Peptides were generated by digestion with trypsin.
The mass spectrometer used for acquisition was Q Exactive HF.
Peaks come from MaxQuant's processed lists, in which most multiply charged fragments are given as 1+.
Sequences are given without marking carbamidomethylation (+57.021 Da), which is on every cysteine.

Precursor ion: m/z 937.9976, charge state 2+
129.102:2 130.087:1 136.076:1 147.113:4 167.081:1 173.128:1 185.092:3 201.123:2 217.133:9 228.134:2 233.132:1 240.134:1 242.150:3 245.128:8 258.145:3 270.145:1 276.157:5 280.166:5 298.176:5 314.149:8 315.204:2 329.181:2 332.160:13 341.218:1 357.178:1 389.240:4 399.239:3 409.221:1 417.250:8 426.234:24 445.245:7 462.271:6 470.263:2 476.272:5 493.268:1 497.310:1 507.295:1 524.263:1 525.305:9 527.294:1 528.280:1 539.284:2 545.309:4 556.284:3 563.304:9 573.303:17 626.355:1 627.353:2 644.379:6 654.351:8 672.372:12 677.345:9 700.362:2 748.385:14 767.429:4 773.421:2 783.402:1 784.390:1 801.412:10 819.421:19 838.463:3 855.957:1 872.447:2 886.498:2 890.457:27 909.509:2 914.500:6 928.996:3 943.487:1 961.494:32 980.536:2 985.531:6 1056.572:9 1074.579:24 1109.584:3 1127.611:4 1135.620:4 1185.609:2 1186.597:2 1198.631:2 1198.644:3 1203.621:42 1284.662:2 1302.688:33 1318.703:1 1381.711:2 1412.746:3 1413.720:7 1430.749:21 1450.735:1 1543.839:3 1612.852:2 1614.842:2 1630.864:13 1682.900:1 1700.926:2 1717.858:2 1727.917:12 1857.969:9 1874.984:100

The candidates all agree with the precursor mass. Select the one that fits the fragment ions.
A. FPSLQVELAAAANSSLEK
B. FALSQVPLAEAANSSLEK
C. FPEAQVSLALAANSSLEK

A, that is, FPSLQVELAAAANSSLEK. Counting the matched b and y ions gives 28 for A, 12 for B and 16 for C.

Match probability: 99%
Marked peaks: y1-H2O 129.102, y1-NH3 130.087, y1 147.113, internal PS-H2O 167.081, internal SL-CO 173.128, internal PS 185.092, internal SL 201.123, a2 217.133, internal QV 228.134, internal LQ 242.150, b2 245.128, y2-H2O 258.145, y2 276.157, internal PSL-H2O 280.166, internal PSL 298.176, b3-H2O 314.149, internal SLQ 329.181, b3 332.160, internal LQV 341.218, internal QVE 357.178, y3 389.240, a4 417.250, internal PSLQ 426.234, b4 445.245, internal LQVE 470.263, y4 476.272, internal PSLQV 525.305, a5 545.309, y5 563.304, b5 573.303, a6 644.379, b6 672.372, y6 677.345, y7 748.385, a7 773.421, b7-H2O 783.402, b7-NH3 784.390, b7 801.412, y8 819.421, y17-NH3(2+) 855.957, y9-H2O 872.447, a8 886.498, y9 890.457, b8 914.500, p-H2O(2+) 928.996, y10-H2O 943.487, y10 961.494, b9 985.531, b10 1056.572, y11 1074.579, b11 1127.611, y12-H2O 1185.609, y12-NH3 1186.597, b12 1198.644, y12 1203.621, y13 1302.688, b14-H2O 1381.711, y14-H2O 1412.746, y14-NH3 1413.720, y14 1430.749, y15 1543.839, y16-H2O 1612.852, y16 1630.864, y17 1727.917, p 1874.984